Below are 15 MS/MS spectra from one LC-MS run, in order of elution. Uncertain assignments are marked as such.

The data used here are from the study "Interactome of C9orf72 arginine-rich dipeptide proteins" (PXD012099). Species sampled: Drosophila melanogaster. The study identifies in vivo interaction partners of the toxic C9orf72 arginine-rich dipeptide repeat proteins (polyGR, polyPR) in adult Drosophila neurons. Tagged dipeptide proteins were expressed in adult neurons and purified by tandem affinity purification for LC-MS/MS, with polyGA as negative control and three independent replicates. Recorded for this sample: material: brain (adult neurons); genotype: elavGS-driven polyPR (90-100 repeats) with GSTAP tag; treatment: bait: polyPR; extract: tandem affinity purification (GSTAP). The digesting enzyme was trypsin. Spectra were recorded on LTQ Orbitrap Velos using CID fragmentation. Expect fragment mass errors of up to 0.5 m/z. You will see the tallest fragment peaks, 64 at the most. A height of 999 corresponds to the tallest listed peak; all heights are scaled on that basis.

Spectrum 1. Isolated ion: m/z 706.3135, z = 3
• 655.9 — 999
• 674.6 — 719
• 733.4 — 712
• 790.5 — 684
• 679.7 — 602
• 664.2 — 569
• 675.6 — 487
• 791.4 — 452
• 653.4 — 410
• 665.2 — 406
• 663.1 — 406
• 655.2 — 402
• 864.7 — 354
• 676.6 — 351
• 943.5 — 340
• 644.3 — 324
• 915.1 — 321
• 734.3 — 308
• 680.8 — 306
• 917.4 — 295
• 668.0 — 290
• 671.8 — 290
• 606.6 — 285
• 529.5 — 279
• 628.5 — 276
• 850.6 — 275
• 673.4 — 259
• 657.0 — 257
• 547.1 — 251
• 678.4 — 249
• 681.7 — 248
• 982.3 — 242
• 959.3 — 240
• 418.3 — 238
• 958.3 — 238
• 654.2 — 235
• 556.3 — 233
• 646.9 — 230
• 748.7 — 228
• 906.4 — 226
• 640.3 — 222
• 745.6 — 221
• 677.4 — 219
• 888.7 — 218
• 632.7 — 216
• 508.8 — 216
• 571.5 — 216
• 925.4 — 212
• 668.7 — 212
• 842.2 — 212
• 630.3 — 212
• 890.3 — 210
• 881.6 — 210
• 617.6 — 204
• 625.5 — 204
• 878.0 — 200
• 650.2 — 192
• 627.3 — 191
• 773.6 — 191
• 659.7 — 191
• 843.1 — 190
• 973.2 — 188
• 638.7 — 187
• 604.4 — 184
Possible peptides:
1. QRGREEQAEQDGE(+57.02)EEGGR, 25%
2. QRGREEQAEQDGEE(+57.02)EGGR, 20%
3. QRGREEQAE(+57.02)QDGEEEGGR, 5%
4. (+57.02)-QRGREEQAEQDGEEEGGR, 5%
The site of the modification is ambiguous.
Precursor neutral mass: 2115.919 Da
Fragment ions for the leading candidate: {"y4": 418.3, "y5": 547.1, "b5": 627.3, "b11 2+": 664.2, "y6": 733.4, "y6 13C": 734.3, "y7": 790.5, "y7 13C": 791.4, "b14 2+": 850.6, "y15 2+": 888.7, "b15 2+": 915.1, "b16 2+": 943.5}

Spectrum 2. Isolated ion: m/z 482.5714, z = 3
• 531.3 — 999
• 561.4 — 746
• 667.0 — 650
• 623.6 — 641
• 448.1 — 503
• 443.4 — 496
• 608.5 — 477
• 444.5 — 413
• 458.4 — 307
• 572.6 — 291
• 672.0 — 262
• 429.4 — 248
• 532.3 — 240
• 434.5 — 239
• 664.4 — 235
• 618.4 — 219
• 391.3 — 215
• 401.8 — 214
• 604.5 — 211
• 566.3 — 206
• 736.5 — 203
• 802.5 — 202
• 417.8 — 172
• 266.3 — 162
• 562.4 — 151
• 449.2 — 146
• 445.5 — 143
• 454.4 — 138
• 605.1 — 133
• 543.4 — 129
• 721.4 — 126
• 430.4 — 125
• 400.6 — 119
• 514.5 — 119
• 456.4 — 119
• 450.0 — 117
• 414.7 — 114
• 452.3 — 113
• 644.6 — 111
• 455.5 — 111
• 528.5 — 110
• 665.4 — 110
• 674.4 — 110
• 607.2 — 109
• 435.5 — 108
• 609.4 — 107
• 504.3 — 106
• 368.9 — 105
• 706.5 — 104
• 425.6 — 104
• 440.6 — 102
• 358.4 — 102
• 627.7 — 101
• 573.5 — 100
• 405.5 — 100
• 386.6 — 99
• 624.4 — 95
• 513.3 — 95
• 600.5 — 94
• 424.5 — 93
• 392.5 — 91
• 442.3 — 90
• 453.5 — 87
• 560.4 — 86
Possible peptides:
1. DDARE(+57.02)QLGISER, 75%
2. DDAREQLGISE(+57.02)R, 10%
The site of the modification is ambiguous.
Precursor neutral mass: 1444.692 Da
Fragment ions for the leading candidate: {"y3": 391.3, "y7 2+": 401.8, "b7 2+": 443.4, "b4": 458.4, "y4": 504.3, "b9 2+": 528.5, "y5": 561.4, "y5 13C": 562.4, "y10 2+": 608.5, "y6": 674.4, "y7": 802.5}

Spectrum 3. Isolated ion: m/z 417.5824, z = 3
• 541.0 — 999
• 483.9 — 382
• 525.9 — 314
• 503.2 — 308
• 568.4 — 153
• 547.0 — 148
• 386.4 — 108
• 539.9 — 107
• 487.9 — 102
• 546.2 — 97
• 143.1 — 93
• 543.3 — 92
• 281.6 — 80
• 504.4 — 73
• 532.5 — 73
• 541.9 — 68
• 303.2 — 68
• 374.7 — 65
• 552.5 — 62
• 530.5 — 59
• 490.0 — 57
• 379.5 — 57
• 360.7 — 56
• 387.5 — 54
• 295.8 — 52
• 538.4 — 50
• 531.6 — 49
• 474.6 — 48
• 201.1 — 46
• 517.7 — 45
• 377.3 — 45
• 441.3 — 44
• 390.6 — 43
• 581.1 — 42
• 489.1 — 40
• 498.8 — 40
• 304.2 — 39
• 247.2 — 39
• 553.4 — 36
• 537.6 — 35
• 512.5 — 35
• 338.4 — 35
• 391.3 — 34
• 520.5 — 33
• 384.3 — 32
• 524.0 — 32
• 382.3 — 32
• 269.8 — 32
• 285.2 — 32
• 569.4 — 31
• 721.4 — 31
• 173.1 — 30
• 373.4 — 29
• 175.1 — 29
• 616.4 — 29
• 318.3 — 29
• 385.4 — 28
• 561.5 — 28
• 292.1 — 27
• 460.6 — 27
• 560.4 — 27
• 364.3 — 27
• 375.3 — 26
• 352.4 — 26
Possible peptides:
1. (+57.02)-INRPPLSLQR, 65%
Precursor neutral mass: 1249.725 Da
Fragment ions: {"a1 or b2 2+": 143.1, "y1": 175.1, "y2": 303.2, "b3": 441.3, "y8 2+": 483.9, "y4": 503.2, "y4 13C": 504.4, "b4": 538.4, "y9 2+": 541.0, "y5": 616.4}

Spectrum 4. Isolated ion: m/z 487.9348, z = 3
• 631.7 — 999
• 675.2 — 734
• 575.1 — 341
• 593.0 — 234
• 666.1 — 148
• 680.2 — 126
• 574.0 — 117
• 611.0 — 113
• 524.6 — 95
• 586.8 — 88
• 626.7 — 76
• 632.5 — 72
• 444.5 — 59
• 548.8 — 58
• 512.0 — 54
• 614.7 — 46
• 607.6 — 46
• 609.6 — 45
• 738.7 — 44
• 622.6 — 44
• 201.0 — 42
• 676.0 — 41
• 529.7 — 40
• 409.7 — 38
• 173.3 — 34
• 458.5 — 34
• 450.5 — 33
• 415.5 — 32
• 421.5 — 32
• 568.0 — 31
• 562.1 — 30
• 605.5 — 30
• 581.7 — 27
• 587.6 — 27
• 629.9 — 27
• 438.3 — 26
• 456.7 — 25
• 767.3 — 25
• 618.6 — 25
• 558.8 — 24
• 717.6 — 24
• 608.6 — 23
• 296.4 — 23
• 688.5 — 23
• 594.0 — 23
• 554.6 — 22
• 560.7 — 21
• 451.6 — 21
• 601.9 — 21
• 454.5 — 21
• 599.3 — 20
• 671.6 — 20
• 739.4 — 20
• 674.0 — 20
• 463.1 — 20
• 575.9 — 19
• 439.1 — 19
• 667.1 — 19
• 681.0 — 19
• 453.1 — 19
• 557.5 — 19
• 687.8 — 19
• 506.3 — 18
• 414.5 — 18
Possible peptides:
1. ISLTTQLED(+57.02)TKR, 50%
2. ISLTTQLE(+57.02)DTKR, 20%
3. ISLTTQLEDTK(+57.02)R, 5%
The site of the modification is ambiguous.
Precursor neutral mass: 1460.783 Da
Fragment ions for the leading candidate: {"b2": 201.0, "y6 2+": 409.7, "y8 2+": 524.6, "y9 2+": 575.1, "y10 2+": 631.7, "y11-H2O 2+": 666.1, "y11 2+": 675.2}

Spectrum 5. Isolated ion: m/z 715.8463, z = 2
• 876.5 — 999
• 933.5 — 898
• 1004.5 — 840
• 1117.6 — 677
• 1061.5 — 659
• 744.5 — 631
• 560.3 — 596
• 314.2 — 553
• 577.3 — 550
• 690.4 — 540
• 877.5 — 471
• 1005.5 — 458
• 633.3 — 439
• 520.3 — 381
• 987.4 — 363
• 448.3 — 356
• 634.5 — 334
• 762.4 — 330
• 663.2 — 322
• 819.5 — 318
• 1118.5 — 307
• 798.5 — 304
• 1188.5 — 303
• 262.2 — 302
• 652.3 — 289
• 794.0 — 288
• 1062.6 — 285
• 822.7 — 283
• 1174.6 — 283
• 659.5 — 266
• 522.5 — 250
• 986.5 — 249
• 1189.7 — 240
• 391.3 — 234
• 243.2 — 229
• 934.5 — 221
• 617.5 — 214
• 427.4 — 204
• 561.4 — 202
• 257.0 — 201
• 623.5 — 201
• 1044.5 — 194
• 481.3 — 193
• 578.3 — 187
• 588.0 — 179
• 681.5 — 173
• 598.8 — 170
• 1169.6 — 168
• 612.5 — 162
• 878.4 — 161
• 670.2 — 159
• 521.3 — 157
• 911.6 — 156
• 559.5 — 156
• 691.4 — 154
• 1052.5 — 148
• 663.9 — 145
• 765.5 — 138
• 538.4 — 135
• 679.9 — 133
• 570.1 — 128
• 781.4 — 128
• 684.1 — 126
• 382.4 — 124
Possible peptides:
1. (+57.02)-ANALQNELEESR, 65%
Precursor neutral mass: 1429.678 Da
Fragment ions: {"b2": 243.2, "y2": 262.2, "b3": 314.2, "y3": 391.3, "b4": 427.4, "y4": 520.3, "y4 13C": 521.3, "b5-NH3": 538.4, "y9 2+": 559.5, "y5": 633.3, "b6-NH3 or y11 2+": 652.3, "y6": 762.4, "b7-NH3": 781.4, "b7": 798.5, "y7": 876.5, "y7 13C": 877.5, "b8": 911.6, "y8-H2O": 986.5, "y8": 1004.5, "y8 13C": 1005.5, "y9": 1117.6, "y9 13C": 1118.5, "b10": 1169.6, "y10": 1188.5, "y10 13C": 1189.7}

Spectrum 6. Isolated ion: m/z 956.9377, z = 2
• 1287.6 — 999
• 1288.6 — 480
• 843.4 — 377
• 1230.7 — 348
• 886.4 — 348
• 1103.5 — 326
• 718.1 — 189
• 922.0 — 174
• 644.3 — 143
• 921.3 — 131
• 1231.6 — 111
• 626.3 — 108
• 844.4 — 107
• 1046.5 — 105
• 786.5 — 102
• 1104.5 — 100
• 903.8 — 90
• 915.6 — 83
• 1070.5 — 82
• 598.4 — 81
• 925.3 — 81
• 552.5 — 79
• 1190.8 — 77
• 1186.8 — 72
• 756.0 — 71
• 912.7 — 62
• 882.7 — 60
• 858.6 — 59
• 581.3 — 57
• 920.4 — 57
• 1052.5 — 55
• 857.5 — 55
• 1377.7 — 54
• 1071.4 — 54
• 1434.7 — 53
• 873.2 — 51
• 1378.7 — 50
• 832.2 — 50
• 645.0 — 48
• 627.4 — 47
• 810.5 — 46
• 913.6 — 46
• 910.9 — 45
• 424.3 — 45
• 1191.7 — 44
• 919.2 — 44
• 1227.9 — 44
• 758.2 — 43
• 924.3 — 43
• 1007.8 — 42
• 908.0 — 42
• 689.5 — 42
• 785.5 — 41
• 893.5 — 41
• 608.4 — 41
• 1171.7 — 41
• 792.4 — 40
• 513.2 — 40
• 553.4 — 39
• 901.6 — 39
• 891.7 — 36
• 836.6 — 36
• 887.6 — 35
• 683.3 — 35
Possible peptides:
1. LSDYFPSPYPNE(+57.02)EAAR, 20%
2. LSDYFPSPYPNEE(+57.02)AAR, 15%
The site of the modification is ambiguous.
Precursor neutral mass: 1911.861 Da
Fragment ions for the leading candidate: {"y9 2+": 552.5, "a5": 598.4, "b5-H2O": 608.4, "b5": 626.3, "b5 13C": 627.4, "y11 2+": 644.3, "y12 2+": 718.1, "b7-H2O": 792.4, "b7": 810.5, "y7": 843.4, "y7 13C": 844.4, "b9-H2O": 1052.5, "b9": 1070.5, "b9 13C": 1071.4, "y9": 1103.5, "y9 13C": 1104.5, "y11": 1287.6, "y11 13C": 1288.6, "y12": 1434.7}

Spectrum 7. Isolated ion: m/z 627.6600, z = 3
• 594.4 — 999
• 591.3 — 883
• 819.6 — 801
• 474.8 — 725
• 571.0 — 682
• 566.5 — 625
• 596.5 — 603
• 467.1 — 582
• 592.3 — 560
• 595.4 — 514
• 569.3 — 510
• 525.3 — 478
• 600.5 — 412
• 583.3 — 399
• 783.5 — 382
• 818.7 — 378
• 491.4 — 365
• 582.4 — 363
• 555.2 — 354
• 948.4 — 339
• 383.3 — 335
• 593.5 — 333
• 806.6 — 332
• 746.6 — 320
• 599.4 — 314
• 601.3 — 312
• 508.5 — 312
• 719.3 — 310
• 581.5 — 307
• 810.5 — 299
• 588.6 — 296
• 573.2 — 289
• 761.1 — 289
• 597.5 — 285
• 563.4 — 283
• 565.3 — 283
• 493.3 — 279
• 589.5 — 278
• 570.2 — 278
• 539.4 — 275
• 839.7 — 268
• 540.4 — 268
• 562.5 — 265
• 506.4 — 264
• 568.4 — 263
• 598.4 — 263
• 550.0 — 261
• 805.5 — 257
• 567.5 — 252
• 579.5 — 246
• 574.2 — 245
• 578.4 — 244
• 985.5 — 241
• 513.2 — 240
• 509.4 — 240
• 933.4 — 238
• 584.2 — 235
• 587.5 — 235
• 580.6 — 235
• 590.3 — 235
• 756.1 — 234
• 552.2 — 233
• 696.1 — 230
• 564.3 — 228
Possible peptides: no confident match
Precursor neutral mass: 1879.958 Da

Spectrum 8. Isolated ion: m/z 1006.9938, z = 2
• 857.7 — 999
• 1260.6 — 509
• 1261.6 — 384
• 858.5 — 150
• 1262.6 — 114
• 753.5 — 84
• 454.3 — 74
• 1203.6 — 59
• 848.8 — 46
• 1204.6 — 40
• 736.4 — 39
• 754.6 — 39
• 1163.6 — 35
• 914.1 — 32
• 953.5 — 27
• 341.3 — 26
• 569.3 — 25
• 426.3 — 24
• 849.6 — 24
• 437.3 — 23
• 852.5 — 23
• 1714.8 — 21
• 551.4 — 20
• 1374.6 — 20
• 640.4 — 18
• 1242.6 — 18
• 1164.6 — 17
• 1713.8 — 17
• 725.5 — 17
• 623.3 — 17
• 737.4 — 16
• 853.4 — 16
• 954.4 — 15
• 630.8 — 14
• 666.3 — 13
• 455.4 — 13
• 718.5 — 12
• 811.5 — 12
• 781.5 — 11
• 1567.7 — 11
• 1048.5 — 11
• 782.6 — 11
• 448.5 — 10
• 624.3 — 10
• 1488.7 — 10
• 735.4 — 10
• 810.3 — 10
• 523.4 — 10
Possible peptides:
1. DAIPENLPPLTADFAE(+57.02)DK, 35%
2. DAIPENLPPLTADFAED(+57.02)K, 35%
The site of the modification is ambiguous.
Precursor neutral mass: 2011.973 Da
Fragment ions for the leading candidate: {"b7-H2O": 735.4, "b7-NH3": 736.4, "b7-NH3 13C": 737.4, "b7": 753.5, "b7 13C": 754.6, "y7": 852.5, "y7 13C": 853.4, "y15 2+": 857.7, "y16 2+": 914.1, "y8": 953.5, "y8 13C": 954.4, "y9-H2O": 1048.5, "y10": 1163.6, "y10 13C": 1164.6, "y11-H2O": 1242.6, "y11": 1260.6, "y11 13C": 1261.6}

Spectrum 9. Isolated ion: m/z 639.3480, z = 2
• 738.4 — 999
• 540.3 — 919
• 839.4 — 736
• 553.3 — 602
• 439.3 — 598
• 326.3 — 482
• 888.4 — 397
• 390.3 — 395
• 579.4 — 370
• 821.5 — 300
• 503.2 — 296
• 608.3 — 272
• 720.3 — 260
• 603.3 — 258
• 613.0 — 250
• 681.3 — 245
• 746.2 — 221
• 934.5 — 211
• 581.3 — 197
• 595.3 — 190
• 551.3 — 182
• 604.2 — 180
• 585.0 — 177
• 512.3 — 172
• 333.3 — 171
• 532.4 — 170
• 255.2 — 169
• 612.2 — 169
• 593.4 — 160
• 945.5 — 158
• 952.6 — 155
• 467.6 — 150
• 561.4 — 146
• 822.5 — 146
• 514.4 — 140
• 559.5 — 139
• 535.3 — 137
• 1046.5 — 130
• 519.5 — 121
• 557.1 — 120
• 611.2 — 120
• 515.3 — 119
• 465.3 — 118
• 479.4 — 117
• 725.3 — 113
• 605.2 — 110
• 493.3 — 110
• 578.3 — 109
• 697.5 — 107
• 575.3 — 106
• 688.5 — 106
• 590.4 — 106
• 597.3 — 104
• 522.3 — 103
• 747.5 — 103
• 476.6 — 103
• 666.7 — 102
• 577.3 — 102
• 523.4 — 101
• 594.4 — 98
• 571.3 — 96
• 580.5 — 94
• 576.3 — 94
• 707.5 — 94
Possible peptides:
1. (+27.99)-ILALTGQYGTGR, 90%
PTMs: formylation on the N-terminus
Precursor neutral mass: 1276.681 Da
Fragment ions: {"b2": 255.2, "b3": 326.3, "y3": 333.3, "y4": 390.3, "b4": 439.3, "y10 2+ or a5": 512.3, "b5-H2O": 522.3, "b5": 540.3, "y5": 553.3, "b6-H2O": 579.4, "b6-H2O 13C": 580.5, "y6": 681.3, "b7-H2O": 707.5, "y7-H2O": 720.3, "y7": 738.4, "y8": 839.4, "b8": 888.4, "y9-H2O": 934.5, "b9": 945.5, "y9": 952.6, "b10": 1046.5}

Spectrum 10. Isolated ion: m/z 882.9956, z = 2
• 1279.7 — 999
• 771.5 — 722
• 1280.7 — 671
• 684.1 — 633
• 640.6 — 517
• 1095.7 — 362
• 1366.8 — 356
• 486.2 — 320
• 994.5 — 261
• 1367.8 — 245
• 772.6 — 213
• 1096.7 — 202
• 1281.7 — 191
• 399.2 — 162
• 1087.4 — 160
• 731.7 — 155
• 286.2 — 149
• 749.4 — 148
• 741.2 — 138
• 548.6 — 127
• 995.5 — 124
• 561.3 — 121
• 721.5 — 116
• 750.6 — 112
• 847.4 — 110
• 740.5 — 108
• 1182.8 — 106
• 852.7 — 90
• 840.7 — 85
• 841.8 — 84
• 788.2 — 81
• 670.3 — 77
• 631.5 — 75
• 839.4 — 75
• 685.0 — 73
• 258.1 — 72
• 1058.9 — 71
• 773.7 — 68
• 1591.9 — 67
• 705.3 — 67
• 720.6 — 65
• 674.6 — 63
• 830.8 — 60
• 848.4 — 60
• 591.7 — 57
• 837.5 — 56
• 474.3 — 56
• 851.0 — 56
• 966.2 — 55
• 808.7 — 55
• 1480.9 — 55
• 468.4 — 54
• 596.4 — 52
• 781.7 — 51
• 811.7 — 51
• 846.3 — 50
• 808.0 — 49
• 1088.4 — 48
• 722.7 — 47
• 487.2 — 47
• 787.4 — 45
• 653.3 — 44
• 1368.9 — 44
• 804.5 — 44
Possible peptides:
1. (+57.02)-DLLSPSPNLPISSIVR, 35%
2. D(+57.02)LLSPSPNLPISSIVR, 35%
The site of the modification is ambiguous.
Precursor neutral mass: 1763.977 Da
Fragment ions for the leading candidate: {"a2": 258.1, "b2": 286.2, "b3": 399.2, "b4-H2O": 468.4, "y4": 474.3, "b4": 486.2, "b4 13C": 487.2, "y10 2+": 548.6, "y5": 561.3, "y12 2+": 640.6, "b6-NH3": 653.3, "b6": 670.3, "y13 2+": 684.1, "y14-H2O 2+": 731.7, "y14 2+": 740.5, "b7-H2O": 749.4, "y7": 771.5, "y7 13C": 772.6, "y15-H2O 2+": 788.2, "b9": 994.5, "b9 13C": 995.5, "y10": 1095.7, "y10 13C": 1096.7, "y11": 1182.8, "y12": 1279.7, "y12 13C": 1280.7, "y13": 1366.8, "y13 13C": 1367.8}

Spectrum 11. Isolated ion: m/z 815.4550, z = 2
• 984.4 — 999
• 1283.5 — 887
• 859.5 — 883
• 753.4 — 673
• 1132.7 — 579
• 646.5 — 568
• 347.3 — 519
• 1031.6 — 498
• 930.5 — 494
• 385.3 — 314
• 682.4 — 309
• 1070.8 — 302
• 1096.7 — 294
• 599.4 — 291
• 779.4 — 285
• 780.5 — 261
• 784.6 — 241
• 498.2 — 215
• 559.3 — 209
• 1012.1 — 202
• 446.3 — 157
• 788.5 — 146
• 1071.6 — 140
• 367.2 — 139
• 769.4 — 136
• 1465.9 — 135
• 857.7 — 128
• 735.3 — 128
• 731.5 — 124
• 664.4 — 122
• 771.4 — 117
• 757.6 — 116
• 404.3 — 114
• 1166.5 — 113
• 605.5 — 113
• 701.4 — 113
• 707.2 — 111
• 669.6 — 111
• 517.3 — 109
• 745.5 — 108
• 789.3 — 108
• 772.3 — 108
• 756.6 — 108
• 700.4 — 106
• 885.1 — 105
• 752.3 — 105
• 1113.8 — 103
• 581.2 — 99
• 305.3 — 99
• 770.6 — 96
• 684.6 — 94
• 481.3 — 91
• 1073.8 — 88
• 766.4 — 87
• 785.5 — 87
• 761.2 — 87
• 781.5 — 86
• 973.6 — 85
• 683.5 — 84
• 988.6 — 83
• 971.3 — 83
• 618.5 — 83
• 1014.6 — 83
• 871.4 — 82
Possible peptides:
1. (+27.99)-INELTTANVSLVSIK, 85%
PTMs: formylation on the N-terminus
Precursor neutral mass: 1628.895 Da
Fragment ions: {"y3": 347.3, "b3-H2O": 367.2, "b3": 385.3, "y4": 446.3, "b4-NH3": 481.3, "b4": 498.2, "y5": 559.3, "b5-H2O": 581.2, "b5": 599.4, "y6": 646.5, "b6-H2O": 682.4, "b6-H2O 13C": 683.5, "b6": 700.4, "y7": 745.5, "b7-H2O": 753.4, "b7": 771.4, "y8": 859.5, "y9": 930.5, "b9": 984.4, "y10-NH3": 1014.6, "y10": 1031.6, "y11": 1132.7, "b11-H2O": 1166.5, "b12": 1283.5, "b14-H2O": 1465.9}

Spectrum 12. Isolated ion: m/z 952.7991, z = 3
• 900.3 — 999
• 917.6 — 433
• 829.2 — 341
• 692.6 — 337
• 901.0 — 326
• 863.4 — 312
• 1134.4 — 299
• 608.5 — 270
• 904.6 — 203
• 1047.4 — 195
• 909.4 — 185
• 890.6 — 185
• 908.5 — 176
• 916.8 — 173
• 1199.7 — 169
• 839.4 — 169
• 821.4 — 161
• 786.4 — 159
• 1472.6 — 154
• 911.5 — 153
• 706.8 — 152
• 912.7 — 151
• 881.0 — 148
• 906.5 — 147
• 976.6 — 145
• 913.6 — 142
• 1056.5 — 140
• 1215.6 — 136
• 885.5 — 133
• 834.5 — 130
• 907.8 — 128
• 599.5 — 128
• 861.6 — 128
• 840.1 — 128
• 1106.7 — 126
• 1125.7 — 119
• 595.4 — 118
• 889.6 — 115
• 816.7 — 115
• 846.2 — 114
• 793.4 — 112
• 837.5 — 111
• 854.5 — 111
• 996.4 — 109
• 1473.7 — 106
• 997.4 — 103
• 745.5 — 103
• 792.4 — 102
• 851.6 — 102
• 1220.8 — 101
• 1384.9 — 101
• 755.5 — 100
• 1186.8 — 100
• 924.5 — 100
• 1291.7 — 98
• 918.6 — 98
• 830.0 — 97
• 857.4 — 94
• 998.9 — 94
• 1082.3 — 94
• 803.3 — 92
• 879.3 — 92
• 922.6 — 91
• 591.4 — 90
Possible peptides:
1. SGEPIFLDINISGEPAPDVTWNQNNK via the M+1 peak, 90%
PTMs: none
Precursor neutral mass: 2855.375 Da (M+1 peak)
Fragment ions: {"y10 2+": 608.5, "y12 2+": 692.6, "y6-NH3": 786.4, "y6": 803.3, "y15 2+": 829.2, "y16 2+": 885.5, "y7": 904.6, "b19 2+": 976.6, "y19 2+": 1056.5, "y21 2+": 1186.8, "b11": 1199.7, "y10": 1215.6, "y23 2+": 1291.7, "y25 2+": 1384.9, "b14": 1472.6, "b14 13C": 1473.7}

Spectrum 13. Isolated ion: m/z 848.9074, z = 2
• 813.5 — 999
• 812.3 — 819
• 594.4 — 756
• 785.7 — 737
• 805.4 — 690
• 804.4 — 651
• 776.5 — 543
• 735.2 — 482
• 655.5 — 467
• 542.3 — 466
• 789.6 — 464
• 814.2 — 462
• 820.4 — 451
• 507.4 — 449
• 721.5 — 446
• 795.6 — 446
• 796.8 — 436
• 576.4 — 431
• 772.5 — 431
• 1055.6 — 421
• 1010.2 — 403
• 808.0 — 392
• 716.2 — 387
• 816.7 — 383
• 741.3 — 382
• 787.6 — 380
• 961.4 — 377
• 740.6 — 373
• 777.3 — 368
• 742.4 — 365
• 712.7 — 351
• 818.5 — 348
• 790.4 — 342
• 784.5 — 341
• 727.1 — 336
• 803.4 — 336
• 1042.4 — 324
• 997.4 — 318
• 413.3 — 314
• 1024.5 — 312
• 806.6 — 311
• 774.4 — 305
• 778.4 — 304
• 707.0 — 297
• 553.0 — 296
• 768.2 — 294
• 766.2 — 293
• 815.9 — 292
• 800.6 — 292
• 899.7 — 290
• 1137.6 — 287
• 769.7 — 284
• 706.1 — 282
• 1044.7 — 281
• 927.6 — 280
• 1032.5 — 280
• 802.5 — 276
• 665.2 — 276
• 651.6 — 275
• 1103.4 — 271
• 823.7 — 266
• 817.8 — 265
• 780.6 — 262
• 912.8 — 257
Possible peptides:
1. (+27.99)-TALVELDDFASGTSSR, 90%
PTMs: formylation on the N-terminus
Precursor neutral mass: 1695.800 Da
Fragment ions: {"b4": 413.3, "y5": 507.4, "b5": 542.3, "y6": 594.4, "b6": 655.5, "y7": 665.2, "y15 2+": 784.5, "y8": 812.3, "y9": 927.6, "b9": 1032.5, "y10": 1042.4, "b10": 1103.4, "y11-H2O": 1137.6}

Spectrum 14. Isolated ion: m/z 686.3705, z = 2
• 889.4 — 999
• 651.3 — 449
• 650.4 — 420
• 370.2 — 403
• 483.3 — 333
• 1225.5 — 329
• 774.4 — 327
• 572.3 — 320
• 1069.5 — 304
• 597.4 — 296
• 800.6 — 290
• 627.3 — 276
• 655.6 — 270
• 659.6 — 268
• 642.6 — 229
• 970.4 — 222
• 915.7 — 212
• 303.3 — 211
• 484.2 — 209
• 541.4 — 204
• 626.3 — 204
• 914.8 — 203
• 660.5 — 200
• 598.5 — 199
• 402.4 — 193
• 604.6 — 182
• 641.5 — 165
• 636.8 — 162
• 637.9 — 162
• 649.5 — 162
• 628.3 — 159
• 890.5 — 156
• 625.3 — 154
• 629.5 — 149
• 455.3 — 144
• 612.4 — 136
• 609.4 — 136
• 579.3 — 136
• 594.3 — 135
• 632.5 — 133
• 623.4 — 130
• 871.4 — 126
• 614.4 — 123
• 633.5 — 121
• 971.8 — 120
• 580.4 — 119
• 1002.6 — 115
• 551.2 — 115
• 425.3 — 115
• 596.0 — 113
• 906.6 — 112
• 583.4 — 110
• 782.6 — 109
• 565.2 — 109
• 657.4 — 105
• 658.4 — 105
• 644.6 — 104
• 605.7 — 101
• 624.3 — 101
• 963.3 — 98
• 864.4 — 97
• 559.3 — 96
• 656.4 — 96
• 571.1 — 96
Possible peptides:
1. (+27.99)-LLDIDSDGIVGVK, 90%
PTMs: formylation on the N-terminus
Precursor neutral mass: 1370.726 Da
Fragment ions: {"y3": 303.3, "b3": 370.2, "y4": 402.4, "a4": 455.3, "b4": 483.3, "y11 2+": 559.3, "y6": 572.3, "y8": 774.4, "y9-H2O": 871.4, "y9": 889.4, "y9 13C": 890.5, "b9": 970.4, "y10": 1002.6, "b10": 1069.5, "b12": 1225.5}

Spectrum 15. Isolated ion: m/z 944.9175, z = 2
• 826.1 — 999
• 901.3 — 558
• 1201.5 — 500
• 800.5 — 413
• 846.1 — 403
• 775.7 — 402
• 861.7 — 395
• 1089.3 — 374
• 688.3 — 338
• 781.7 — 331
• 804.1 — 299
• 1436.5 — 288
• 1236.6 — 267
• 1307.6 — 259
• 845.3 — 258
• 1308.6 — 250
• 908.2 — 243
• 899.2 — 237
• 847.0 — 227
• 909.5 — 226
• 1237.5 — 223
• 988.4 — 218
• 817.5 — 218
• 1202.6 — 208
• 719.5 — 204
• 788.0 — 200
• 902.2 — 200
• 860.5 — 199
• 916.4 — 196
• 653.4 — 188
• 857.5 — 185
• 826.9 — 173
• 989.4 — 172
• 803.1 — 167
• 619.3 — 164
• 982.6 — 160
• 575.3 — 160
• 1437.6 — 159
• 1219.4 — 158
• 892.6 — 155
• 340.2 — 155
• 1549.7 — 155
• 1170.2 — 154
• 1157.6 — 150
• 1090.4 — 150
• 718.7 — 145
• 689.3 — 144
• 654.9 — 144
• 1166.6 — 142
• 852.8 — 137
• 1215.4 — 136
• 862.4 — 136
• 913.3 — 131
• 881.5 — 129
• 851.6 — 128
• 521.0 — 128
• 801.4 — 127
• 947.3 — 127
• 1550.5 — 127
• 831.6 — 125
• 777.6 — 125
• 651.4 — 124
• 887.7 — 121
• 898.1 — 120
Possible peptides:
1. AIC(+57.02)DDLD(+57.02)QTFAELTGY, 75%
Precursor neutral mass: 1887.820 Da
Fragment ions: {"y3": 340.2, "b5": 575.3, "y6": 653.4, "b6": 688.3, "b6 13C": 689.3, "y7": 800.5, "y7 13C": 801.4, "b7": 860.5, "y8": 901.3, "y8 13C": 902.2, "b8": 988.4, "b8 13C": 989.4, "b9": 1089.3, "b9 13C": 1090.4, "y10": 1201.5, "y10 13C": 1202.6, "b10-NH3": 1219.4, "b10": 1236.6, "b10 13C": 1237.5, "b11": 1307.6, "b11 13C": 1308.6, "b12": 1436.5, "b12 13C": 1437.6, "b13": 1549.7, "b13 13C": 1550.5}